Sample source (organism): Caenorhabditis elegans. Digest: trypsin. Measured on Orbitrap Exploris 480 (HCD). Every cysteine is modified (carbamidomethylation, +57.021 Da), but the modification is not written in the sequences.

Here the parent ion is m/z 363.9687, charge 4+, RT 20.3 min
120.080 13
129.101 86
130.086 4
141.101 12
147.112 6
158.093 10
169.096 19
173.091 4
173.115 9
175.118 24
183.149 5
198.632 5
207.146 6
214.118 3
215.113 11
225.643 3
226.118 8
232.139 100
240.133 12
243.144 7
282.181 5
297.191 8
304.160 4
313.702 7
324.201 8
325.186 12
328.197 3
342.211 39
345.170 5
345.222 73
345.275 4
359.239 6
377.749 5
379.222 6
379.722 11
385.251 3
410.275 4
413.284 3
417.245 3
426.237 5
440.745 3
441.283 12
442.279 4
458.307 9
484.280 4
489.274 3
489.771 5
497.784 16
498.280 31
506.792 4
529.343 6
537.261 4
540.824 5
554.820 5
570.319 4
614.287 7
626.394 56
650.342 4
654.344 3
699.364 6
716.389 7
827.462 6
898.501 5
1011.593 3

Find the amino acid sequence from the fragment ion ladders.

A neutral mass of 1451.846 Da follows from the precursor at m/z 363.9687 with charge 4+.

In the y series, reading runs from the C-terminus and begins at water plus a proton (19.018):
y1 175.118: +156.100 = R
y2 232.139: +57.021 = G
y3 345.222: +113.083 = L/I
y4 458.307: +113.085 = L/I
y5 529.343: +71.036 = A
y6 626.394: +97.051 = P
Delta mass, final y ion to intact peptide (MH+): 826.46 = a gap of unknown composition

Here is the b series, read from the N-terminus and starting from a proton (1.007):
b2 243.144: +242.137 = possibly E + L/I, or K + N (order not shown)
b3 342.211: +99.067 = V
b4 441.283: +99.072 = V
b5 570.319: +129.036 = E
b6 699.364: +129.045 = E
b7 827.462: +128.098 = K

Reading, N- to C-terminus: <242.137>VVEEKPALLGR (unresolved stretches are given as masses). L stands for leucine or isoleucine, which have the same mass.

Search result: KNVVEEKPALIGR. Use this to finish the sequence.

242.137 = KN (calculated 242.138)
Whole peptide: calculated 1451.846 Da, measured 1451.846.

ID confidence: near certain, 99%
What each peak is: 175.118 (y1) | 232.139 (y2) | 345.222 (y3) | 173.115 (y3 2+) | 458.307 (y4) | 529.343 (y5) | 626.394 (y6) | 313.702 (y6 2+) | 377.749 (y7 2+) | 506.792 (y9 2+) | 243.144 (b2) | 342.211 (b3) | 441.283 (b4) | 570.319 (b5) | 699.364 (b6) | 827.462 (b7) | 498.280 (b9 2+) | 554.820 (b10 2+) | 158.093 (y1-NH3) | 215.113 (y2-NH3) | 328.197 (y3-NH3) | 497.784 (y9-H2O 2+) | 226.118 (b2-NH3) | 324.201 (b3-H2O) | 325.186 (b3-NH3) | 489.274 (b9-H2O 2+) | 489.771 (b9-NH3 2+) | 413.284 (a4) | 141.101 (int. PA-CO) | 169.096 (int. PA) | 214.118 (int. NV) | 282.181 (int. PAL) | 297.191 (int. KPA) | 410.275 (int. KPAL)